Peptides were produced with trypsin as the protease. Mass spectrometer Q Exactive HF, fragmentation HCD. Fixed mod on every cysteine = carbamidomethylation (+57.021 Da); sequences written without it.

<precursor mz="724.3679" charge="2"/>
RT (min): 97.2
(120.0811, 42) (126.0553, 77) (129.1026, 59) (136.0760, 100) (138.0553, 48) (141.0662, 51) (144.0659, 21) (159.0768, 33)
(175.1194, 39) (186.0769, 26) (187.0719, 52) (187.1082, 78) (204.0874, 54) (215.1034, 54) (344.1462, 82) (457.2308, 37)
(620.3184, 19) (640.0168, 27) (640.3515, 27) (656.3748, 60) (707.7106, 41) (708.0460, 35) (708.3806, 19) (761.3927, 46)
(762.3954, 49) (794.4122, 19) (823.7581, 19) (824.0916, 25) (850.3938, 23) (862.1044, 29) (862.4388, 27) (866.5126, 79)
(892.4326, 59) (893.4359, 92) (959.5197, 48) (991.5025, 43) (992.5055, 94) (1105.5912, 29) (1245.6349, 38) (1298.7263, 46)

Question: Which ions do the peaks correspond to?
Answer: y1 +R 175.12; y7 761.39; y8 +M 892.43; y9 +V 991.50; b2 +DV 215.10; b3 +E 344.15; b4 +I 457.23; a2 187.11

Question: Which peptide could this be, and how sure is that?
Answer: DVEIVMSQANVSR
Estimated confidence: high